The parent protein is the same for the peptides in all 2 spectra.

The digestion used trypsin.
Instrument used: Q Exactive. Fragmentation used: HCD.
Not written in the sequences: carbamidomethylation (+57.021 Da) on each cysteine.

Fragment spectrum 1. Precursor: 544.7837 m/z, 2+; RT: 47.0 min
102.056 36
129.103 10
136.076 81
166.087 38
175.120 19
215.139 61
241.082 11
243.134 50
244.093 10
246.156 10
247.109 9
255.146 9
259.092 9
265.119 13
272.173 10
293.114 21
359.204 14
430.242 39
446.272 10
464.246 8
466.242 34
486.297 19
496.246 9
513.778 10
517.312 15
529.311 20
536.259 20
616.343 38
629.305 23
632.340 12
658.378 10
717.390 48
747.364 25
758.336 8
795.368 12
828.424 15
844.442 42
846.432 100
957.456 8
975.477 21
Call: LEETSVASPR
Posterior probability: 99%
Close rivals: nothing close
Identified fragments: {"175.120": "y1 +R", "272.173": "y2 +P", "359.204": "y3 +S", "430.242": "y4 +A", "529.311": "y5 +V", "616.343": "y6 +S", "717.390": "y7 +T", "846.432": "y8 +E", "975.477": "y9 +E", "243.134": "b2 +LE", "255.146": "y2-NH3", "828.424": "y8-H2O", "215.139": "a2", "241.082": "internal EE-H2O", "259.092": "internal EE", "102.056": "imm. E"}

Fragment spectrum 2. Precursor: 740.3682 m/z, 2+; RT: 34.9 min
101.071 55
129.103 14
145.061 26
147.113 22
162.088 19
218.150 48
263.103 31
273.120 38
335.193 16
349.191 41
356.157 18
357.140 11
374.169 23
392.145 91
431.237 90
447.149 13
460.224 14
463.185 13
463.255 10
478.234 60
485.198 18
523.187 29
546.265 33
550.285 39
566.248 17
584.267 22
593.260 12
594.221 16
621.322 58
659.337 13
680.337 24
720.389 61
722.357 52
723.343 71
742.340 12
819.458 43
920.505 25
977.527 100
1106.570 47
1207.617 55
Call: SGQTEGTVVASQSTK
Posterior probability: 99%
Close rivals: nothing close
Identified fragments: {"147.113": "y1 +K", "335.193": "y3 +ST", "463.255": "y4 +Q", "550.285": "y5 +S", "621.322": "y6 +A", "720.389": "y7 +V", "819.458": "y8 +V", "920.505": "y9 +T", "977.527": "y10 +G", "1106.570": "y11 +E", "1207.617": "y12 +T", "145.061": "b2 +SG", "273.120": "b3 +Q", "374.169": "b4 +T", "129.103": "y1-H2O", "659.337": "y13-H2O 2+", "356.157": "b4-H2O", "357.140": "b4-NH3", "485.198": "b5-H2O", "742.340": "b8-H2O", "101.071": "imm. Q"}

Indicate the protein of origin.
PHD finger protein 3 (PHF3, A0A8V0X5R8, Gallus gallus).